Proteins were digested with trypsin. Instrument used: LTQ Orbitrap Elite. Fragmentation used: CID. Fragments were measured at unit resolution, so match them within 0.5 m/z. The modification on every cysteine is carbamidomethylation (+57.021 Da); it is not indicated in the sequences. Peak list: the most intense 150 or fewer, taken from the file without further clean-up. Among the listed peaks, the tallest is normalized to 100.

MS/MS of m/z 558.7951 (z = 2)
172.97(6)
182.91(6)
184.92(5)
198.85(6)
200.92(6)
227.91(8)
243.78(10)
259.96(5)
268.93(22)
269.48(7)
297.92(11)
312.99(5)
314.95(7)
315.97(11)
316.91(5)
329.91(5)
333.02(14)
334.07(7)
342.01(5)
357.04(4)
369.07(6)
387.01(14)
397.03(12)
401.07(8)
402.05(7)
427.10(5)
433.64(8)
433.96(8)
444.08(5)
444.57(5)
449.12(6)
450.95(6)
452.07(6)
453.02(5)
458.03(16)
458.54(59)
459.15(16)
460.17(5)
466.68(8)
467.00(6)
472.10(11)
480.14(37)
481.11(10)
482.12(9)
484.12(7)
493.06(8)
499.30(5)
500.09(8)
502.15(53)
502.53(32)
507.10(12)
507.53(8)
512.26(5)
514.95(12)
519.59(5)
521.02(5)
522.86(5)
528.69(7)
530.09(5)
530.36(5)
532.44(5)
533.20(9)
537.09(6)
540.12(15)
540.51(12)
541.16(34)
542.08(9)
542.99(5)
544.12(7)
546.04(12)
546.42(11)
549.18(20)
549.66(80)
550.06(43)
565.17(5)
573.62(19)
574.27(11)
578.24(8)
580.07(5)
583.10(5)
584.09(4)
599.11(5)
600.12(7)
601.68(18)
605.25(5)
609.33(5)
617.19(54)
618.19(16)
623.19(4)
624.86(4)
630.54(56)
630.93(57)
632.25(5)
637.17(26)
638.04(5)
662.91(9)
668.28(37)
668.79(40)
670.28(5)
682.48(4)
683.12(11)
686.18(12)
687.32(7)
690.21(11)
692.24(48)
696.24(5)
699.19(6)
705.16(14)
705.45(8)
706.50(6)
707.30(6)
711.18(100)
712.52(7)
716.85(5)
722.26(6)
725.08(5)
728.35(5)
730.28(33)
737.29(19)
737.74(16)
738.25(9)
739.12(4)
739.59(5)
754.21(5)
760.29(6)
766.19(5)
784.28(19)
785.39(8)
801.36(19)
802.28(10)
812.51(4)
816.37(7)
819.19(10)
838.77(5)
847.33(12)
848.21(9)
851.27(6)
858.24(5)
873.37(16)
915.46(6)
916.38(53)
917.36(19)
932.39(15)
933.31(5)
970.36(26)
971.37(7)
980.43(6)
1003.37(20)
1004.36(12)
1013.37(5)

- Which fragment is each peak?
  - 333.02: y2 +WK
- 480.14: y3 +F
- 617.19: y4 +H
- 730.28: y5 +L
- 801.36: y6 +A
- 916.38: y7 +D
- 458.54: y7(2+)
- 1003.37: y8 +S
- 502.15: y8(2+)
- 200.92: b2 +LS
- 315.97: b3 +D
- 387.01: b4 +A
- 500.09: b5 +L
- 637.17: b6 +H
- 784.28: b7 +F
- 970.36: b8 +W
- 182.91: b2-H2O
- 369.07: b4-H2O
- 549.66: p-H2O(2+)
- 481.11: y3 M+1
- 618.19: y4 M+1
- 638.04: b6 M+1
- 785.39: b7 M+1
- 802.28: y6 M+1
- 917.36: y7 M+1
- 971.37: b8 M+1
- 1004.36: y8 M+1

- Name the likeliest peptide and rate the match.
  LSDALHFWK 99%

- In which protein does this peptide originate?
  Glycine--tRNA ligase beta subunit (glyS, A0A7Z0IXX0, Rhizobium leguminosarum), residues 331 to 339 (not unique: other genes encoding it, 1).

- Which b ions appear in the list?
  b2, b3, b4, b5, b6, b7 and b8.

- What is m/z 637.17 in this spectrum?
  The peak at m/z 637.17 is the ion b6, which here means the first 6 residues (LSDALH), charge 1+.

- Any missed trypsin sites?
  It has none.